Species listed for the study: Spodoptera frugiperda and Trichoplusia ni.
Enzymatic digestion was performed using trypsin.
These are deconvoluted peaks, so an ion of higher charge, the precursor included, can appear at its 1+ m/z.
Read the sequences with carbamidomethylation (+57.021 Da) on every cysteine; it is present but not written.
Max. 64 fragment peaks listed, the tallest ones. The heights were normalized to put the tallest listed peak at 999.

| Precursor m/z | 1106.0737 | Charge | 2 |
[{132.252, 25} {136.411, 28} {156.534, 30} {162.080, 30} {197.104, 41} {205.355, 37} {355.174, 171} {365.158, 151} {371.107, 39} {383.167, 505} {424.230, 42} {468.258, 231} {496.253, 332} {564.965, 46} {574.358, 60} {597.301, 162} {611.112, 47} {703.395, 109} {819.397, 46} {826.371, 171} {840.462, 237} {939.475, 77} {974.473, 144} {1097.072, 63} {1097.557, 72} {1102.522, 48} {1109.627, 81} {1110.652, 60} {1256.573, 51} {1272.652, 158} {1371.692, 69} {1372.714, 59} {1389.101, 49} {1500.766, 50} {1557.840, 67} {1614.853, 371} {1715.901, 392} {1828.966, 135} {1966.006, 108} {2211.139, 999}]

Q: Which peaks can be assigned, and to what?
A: 574.358: y5, 703.395: y6 +E, 840.462: y7 +H, 1109.627: y10 +GLV, 1557.840: y14, 1614.853: y15 +G, 1715.901: y16 +T, 1828.966: y17 +I, 383.167: b4, 496.253: b5 +I, 597.301: b6 +T, 826.371: b9 +GGD, 1102.522: b11 +LY, 1371.692: b14 +GLV, 819.397: b16²⁺ +HE, 365.158: b4-H2O, 974.473: b19-H2O²⁺, 355.174: a4, 468.258: a5, 1097.072: parent-H2O²⁺, 1097.557: parent-NH3²⁺, 2211.139: parent

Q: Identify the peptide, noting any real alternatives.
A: TGSHITGGDLYGLVHENTLVK (confidence 99%)